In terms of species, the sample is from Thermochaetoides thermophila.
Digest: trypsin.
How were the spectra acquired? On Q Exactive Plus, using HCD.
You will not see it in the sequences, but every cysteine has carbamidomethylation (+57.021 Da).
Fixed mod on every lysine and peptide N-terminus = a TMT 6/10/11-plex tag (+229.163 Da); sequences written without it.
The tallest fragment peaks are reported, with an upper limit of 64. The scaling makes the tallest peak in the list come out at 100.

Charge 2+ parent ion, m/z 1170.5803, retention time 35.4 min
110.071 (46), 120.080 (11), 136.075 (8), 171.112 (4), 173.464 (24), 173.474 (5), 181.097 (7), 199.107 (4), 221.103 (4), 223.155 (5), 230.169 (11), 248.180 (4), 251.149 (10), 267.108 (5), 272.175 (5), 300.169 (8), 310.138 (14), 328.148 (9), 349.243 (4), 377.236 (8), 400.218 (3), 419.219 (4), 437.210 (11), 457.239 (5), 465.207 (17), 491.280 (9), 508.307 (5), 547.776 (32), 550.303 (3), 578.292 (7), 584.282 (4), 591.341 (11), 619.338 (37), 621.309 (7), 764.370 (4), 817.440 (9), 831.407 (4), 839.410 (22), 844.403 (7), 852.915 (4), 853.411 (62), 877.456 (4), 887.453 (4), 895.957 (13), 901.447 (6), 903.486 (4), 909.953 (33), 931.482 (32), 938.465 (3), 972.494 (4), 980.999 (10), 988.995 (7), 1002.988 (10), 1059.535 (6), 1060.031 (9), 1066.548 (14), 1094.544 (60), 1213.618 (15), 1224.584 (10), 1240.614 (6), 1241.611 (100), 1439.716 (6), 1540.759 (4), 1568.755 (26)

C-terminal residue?
The residue is glycine (G).

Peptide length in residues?
17 residues long.

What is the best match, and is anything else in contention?
FNQPTNYFPTEHLWIFG
Reliability: 99%

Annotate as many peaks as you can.
110.071 is Imm-H, 120.080 is Imm-F, 136.075 is Imm-Y, 171.112 is int PT-CO, 181.097 is int PT-H2O, 199.107 is int PT, 223.155 is int HL-CO, 230.169 is cleaved tag, 251.149 is int HL, 267.108 is int EH, 272.175 is int LW-CO, 300.169 is int LW, 310.138 is int PTE-H2O, 328.148 is int PTE, 349.243 is a1, 377.236 is b1, 465.207 is int PTEH, 491.280 is b2, 578.292 is int PTEHL, 591.341 is a3, 619.338 is b3, 764.370 is int PTEHLW, 817.440 is b5, 844.403 is b12-H2O^2, 853.411 is b12^2, 901.447 is y7, 903.486 is a6, 909.953 is b13^2, 931.482 is b6, 1002.988 is b14^2, 1059.535 is b15^2, 1060.031 is b15^2 13C, 1066.548 is a7, 1094.544 is b7, 1213.618 is a8, 1224.584 is b8-NH3, 1241.611 is b8, 1439.716 is b10, 1540.759 is a11, 1568.755 is b11

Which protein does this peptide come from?
NAD(P)H-dependent D-xylose reductase-like protein (CTHT_0056950, G0SCE7, Chaetomium thermophilum), residues 309 to 325.

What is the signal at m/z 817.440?
m/z 817.440 is assigned as b5, that is, the first 5 residues (FNQPT), charge 1+.

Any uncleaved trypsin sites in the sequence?
No site was missed.

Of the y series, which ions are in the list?
y7.